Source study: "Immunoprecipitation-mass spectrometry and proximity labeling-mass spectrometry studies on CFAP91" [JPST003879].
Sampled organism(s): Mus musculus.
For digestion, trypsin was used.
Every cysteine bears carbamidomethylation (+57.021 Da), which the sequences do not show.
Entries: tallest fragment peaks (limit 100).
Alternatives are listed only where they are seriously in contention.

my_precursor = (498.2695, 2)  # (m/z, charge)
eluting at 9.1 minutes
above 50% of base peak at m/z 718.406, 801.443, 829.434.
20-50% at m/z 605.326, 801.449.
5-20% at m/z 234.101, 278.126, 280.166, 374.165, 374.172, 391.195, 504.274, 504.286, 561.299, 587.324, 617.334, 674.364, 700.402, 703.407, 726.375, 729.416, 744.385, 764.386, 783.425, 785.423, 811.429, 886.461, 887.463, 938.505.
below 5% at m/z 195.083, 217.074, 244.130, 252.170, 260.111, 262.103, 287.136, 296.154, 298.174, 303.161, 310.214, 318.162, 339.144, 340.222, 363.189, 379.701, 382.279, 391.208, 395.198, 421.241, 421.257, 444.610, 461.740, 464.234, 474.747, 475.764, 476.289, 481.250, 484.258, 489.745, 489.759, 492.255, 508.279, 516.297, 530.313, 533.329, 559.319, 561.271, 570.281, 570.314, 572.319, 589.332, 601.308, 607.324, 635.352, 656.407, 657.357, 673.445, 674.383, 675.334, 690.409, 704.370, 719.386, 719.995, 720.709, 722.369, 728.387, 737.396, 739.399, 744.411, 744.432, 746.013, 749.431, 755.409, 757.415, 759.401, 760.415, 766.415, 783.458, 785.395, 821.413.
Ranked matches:
#1 GHT(-18.01)LTLSER [strong, 90%]
Mods: dehydration on T3; Formula: C42H70N14O14; Monoisotopic mass: 994.5196 Da; Matched intensity: 41%; Cleavages seen: 7 of 8; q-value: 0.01; From protein: Propionyl-CoA carboxylase alpha chain, mitochondrial (Pcca, Q91ZA3); Position in protein: 510-518; Species: Mus musculus; Observed mass: 994.524 Da
Labelled peaks:
244.13,y4-NH3^2+
260.11,b3-H2O
278.13,b3
280.17,int(T(-18.01)LT-H2O)
287.14,y2-NH3
298.17,int(T(-18.01)LT)
303.16,y5^2+
374.17,y3-NH3
391.20,y3
391.21,b4
489.76,parent-NH3^2+
492.26,b5
504.27,y4
587.32,b6-H2O
605.33,y5
674.36,b7-H2O
700.40,y6-H2O
718.41,y6
783.43,y7-H2O
801.45,y7
821.41,b8
938.51,y8